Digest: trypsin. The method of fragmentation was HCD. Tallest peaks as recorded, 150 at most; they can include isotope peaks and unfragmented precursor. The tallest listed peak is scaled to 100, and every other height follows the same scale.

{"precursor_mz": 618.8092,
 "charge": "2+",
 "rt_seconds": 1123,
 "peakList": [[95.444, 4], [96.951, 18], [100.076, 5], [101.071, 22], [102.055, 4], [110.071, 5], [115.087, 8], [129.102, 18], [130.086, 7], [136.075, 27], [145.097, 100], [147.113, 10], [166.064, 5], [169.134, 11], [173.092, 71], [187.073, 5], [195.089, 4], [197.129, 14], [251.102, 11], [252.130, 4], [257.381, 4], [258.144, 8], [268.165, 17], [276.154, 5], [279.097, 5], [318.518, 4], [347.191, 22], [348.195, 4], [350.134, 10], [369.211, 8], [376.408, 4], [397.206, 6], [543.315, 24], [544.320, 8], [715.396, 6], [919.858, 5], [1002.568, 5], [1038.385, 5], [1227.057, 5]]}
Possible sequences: {"TAADYATPVAEK": 0.98}
Molecular formula: C54H85N13O20
Error: +0.4 ppm
Explained intensity: 79%
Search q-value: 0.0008
Stretches of unproven order: T1-A2, A3-Y5, A6-T7, P8-V9
Labelled peaks: {"102.055": "immonium E", "129.102": "y1-H2O", "130.086": "y1-NH3", "136.075": "immonium Y", "145.097": "a2", "147.113": "y1", "169.134": "internal PV-CO", "173.092": "b2", "187.073": "internal AD", "197.129": "internal PV", "251.102": "internal DY-CO", "258.144": "y2-H2O", "268.165": "internal PVA", "276.154": "y2", "279.097": "internal DY", "347.191": "y3", "348.195": "y3 13C", "350.134": "internal ADY", "369.211": "internal ATPV", "397.206": "internal PVAE", "543.315": "y5", "544.320": "y5 13C", "715.396": "y7"}